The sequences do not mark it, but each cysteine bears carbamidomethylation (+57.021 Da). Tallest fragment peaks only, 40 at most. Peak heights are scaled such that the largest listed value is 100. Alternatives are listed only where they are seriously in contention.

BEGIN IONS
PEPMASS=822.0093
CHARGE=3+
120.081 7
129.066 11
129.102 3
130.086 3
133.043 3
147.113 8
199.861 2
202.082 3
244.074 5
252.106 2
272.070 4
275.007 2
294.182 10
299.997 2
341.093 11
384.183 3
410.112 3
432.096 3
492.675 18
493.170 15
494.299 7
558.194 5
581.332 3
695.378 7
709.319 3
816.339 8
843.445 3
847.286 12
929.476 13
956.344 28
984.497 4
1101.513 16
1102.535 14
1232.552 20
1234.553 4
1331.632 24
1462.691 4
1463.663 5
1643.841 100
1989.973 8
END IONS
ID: QCCNSTGGHMVMGDSFNSSLFK
Confidence: high
Modified residues: only the fixed ones
Formula: C100H154N30O35S4
Theoretical neutral mass: 2463.0076 Da
Bonds covered: 10 of 21
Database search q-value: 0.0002
Residues whose order the peaks leave open: Q1-H9, G13-D14, S15-F16, S19-L20
Annotated peaks:
Imm-F	120.08
y1-18	129.10
y1-17	130.09
Imm-C(cam)	133.04
y1	147.11
internal NS	202.08
b2-17	272.07
y2	294.18
b3-17	432.10
b9-18(2+)	492.68
b9-17(2+)	493.17
y4	494.30
b10-18(2+)	558.19
y5	581.33
y6	695.38
prec-17(3+)	816.34
b8-18	847.29
y8	929.48
y10	1101.51
y11	1232.55
y12	1331.63
y13	1462.69

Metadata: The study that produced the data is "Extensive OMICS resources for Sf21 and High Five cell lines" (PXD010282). The study covers Spodoptera frugiperda and Trichoplusia ni. The sample: strain: High Five; material: cells; extract: tryptic peptides, high pH reversed-phase prefractionated; method: MaxQuant Andromeda peak list, HCD FTMS. Enzymatic digestion was performed using trypsin. These are deconvoluted peaks, so an ion of higher charge, the precursor included, can appear at its 1+ m/z.